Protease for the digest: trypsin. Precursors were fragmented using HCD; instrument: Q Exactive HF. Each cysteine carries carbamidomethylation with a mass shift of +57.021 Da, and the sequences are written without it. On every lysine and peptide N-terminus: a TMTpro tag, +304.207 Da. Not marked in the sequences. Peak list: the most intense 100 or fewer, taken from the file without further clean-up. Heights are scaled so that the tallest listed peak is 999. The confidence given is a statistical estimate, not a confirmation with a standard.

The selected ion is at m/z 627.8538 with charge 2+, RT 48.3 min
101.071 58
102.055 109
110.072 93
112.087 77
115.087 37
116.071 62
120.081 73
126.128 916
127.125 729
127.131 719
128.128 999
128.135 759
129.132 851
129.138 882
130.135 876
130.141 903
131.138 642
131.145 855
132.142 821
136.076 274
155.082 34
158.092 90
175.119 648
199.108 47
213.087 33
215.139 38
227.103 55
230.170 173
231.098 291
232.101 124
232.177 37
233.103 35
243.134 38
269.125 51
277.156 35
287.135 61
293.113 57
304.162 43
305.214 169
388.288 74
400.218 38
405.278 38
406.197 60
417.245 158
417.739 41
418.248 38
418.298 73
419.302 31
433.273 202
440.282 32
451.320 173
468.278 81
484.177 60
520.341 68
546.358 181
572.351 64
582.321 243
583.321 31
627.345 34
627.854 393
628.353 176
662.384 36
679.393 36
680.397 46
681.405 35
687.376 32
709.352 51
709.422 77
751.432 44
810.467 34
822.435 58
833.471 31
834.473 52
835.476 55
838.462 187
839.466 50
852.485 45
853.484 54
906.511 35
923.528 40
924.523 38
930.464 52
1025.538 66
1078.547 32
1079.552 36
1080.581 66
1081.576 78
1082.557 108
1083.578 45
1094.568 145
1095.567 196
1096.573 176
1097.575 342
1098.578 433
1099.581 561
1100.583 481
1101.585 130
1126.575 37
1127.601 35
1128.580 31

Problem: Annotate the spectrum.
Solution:
- y1 +R, 175.119
- y2 +E, 304.162
- y3 +I, 417.245
- y5 +YE, 709.352
- y6 +I, 822.435
- b1 +Q, 433.273
- b2 +I, 546.358
- b3 +Y, 709.422
- b4 +E, 838.462
- b6 +IE, 1080.581
- y1-NH3, 158.092
- y2-NH3, 287.135
- y3-NH3, 400.218
- a1, 405.278
- a4, 810.467
- precursor++, 627.854
- int IYE, 406.197
- Imm-Q, 101.071
- Imm-E, 102.055
- Imm-R-NH3, 112.087
- Imm-Y, 136.076
- cleaved tag, 305.214
- reporter ion, 126.128
- reporter ion, 127.125
- reporter ion, 127.131
- reporter ion, 128.128
- reporter ion, 128.135
- reporter ion, 129.132
- reporter ion, 129.138
- reporter ion, 130.135
- reporter ion, 130.141
- reporter ion, 131.138
- reporter ion, 131.145
- reporter ion, 132.142
- y3 13C, 418.248
- precursor++ 13C, 628.353
- b4 13C, 839.466
- b6 13C, 1081.576

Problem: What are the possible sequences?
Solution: QIYEIER (prob. 0.99)